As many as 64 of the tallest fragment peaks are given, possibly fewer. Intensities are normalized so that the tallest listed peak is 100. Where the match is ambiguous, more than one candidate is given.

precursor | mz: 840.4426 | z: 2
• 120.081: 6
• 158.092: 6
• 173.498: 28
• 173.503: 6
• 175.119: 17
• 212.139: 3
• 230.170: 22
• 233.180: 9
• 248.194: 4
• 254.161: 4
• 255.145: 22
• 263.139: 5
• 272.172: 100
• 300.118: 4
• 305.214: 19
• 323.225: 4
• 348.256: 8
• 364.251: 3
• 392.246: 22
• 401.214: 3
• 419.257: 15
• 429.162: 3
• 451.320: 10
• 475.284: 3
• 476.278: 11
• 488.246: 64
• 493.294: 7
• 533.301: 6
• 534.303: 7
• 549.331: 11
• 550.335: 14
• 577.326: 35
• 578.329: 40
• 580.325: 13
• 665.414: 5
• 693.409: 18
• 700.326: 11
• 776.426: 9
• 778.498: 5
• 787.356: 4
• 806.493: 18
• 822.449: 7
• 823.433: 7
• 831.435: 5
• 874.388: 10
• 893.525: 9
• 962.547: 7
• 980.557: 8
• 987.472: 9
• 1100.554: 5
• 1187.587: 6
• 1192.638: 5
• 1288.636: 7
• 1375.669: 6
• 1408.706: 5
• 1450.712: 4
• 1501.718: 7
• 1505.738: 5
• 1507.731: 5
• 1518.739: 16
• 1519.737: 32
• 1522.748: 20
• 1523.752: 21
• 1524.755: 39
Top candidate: [TMTpro]-STSLLSSPDSEPR
Match probability: 0.99
Modified residues: a TMTpro tag on the N-terminus
Molecular formula: C64[13C]7H119N17[15N]2O27
Matched intensity: 50%
Bonds covered: 11 of 12
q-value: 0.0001
Protein's organism: Rattus norvegicus
Fragment assignments: 158.092: y1-NH3; 175.119: y1; 254.161: y2-H2O; 255.145: y2-NH3; 272.172: y2; 300.118: internal SPD; 305.214: tag ion; 364.251: a1; 392.246: b1; 401.214: y3; 429.162: internal PDSE; 475.284: b2-H2O; 488.246: y4; 493.294: b2; 580.325: b3; 665.414: a4; 693.409: b4; 700.326: y6; 778.498: a5; 787.356: y7; 806.493: b5; 831.435: precursor-H2O++; 874.388: y8; 893.525: b6; 962.547: b7-H2O; 980.557: b7; 987.472: y9; 1100.554: y10; 1187.587: y11; 1192.638: b9; 1288.636: y12; 1408.706: b11

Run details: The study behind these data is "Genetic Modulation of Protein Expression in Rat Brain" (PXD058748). Origin (species): Rattus norvegicus. The sample: material: whole brain. The sample was digested using trypsin. Peptides were fragmented with HCD and the spectra were recorded on Orbitrap Fusion.